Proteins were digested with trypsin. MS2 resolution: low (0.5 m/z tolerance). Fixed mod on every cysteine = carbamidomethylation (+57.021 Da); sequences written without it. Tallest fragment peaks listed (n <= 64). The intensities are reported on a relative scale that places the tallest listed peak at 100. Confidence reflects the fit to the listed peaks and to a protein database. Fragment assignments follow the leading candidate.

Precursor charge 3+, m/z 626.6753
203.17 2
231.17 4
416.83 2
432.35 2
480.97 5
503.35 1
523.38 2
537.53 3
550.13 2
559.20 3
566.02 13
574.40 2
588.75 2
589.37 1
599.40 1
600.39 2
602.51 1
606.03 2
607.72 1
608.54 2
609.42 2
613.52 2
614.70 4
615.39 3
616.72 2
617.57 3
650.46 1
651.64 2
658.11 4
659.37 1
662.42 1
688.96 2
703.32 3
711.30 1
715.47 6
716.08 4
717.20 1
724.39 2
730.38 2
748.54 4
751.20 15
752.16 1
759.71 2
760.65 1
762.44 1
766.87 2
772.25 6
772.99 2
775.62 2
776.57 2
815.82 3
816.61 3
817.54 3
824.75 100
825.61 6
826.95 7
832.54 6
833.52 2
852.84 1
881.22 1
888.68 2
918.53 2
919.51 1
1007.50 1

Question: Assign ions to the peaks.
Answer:
y7: 832.54
y7^2+: 416.83
y8^2+ +K: 480.97
y9^2+ +L: 537.53
y10^2+ +G: 566.02
y12^2+ +AL: 658.11
y13^2+ +D: 715.47
y14^2+ +A: 751.20
y15^2+ +F: 824.75
b2 +TE: 231.17
b7: 748.54
b9 +GL: 918.53
b7-18: 730.38
y7 isotope: 833.52
b9 isotope: 919.51

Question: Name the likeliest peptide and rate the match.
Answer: TEFADALGLKPNSIFVR
P(correct): 99%